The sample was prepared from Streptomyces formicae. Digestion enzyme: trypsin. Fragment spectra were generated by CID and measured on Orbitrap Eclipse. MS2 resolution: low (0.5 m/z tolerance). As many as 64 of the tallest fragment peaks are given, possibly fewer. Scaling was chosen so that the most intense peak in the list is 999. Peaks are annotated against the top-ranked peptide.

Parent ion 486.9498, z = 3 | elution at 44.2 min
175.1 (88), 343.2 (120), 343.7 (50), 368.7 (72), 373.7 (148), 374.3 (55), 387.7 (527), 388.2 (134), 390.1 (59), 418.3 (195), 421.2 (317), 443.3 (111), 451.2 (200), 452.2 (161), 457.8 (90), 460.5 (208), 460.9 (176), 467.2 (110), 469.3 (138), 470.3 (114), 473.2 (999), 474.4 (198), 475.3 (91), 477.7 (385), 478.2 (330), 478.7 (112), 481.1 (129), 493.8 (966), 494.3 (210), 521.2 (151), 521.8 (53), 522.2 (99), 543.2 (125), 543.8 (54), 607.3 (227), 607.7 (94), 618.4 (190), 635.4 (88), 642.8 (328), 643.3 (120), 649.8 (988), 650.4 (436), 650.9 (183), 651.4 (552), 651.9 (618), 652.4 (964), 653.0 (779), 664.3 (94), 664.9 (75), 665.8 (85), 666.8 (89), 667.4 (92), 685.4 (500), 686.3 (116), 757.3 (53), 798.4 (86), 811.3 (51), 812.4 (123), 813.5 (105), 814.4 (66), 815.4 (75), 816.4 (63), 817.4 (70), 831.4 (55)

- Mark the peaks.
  [(175.1, "y1 +R"), (374.3, "y3 +QA"), (473.2, "y4 +V"), (685.4, "y6 +PD"), (343.2, "y6^2"), (421.2, "y7^2 +R"), (521.2, "y9^2 +AE"), (418.3, "b1 +(+304.21)-L"), (618.4, "b3 +AE"), (387.7, "b4^2 +R"), (493.8, "b6^2 +PD"), (543.2, "b7^2 +V"), (607.3, "b8^2 +Q"), (642.8, "b9^2 +A"), (757.3, "b4-NH3"), (481.1, "prec-H2O^3"), (686.3, "y6 13C")]

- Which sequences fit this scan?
  (+304.21)-LAERPDVQAR
Confidence: 99%